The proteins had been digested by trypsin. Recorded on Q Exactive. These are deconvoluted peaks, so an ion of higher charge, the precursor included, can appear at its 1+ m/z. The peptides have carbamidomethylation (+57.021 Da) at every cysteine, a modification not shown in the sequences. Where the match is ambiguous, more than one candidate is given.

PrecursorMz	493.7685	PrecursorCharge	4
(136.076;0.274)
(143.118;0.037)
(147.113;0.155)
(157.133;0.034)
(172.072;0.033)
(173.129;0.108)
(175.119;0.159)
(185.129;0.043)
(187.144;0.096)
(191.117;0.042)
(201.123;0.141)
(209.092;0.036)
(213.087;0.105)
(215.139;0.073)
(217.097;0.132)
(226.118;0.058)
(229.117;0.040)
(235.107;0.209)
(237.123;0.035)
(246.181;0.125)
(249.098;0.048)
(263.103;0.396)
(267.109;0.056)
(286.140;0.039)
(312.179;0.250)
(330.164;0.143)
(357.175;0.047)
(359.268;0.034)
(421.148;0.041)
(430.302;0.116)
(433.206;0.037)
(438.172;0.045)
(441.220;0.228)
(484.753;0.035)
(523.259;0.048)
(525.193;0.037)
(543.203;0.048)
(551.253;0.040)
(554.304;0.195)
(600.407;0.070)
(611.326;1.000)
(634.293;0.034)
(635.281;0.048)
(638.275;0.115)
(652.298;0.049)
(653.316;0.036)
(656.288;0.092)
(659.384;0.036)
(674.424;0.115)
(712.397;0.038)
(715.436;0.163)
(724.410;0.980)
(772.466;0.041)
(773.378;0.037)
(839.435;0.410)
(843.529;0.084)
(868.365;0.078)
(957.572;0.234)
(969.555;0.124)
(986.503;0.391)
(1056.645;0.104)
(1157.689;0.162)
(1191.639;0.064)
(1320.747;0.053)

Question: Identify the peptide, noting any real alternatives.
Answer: GNEHITYTVNKDGIAIVK (confidence 0.99)

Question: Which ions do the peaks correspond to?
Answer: 147.113: y1 | 246.181: y2 | 359.268: y3 | 430.302: y4 | 600.407: y6 | 715.436: y7 | 843.529: y8 | 957.572: y9 | 1056.645: y10 | 1157.689: y11 | 1320.747: y12 | 172.072: b2 | 438.172: b4 | 551.253: b5 | 652.298: b6 | 421.148: b4-NH3 | 634.293: b6-H2O | 635.281: b6-NH3 | 523.259: a5 | 286.140: DGI internal | 357.175: DGIA internal | 136.076: imm Y

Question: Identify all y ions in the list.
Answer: y1, y2, y3, y4, y6, y7, y8, y9, y10, y11 and y12.

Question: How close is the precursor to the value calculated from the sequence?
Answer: A theoretical m/z of 493.7679 puts the error at +1.2 ppm.

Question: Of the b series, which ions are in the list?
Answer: b2, b4, b5 and b6.

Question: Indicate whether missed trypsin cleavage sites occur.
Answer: The missed-cleavage count is 1, with no cut after K11.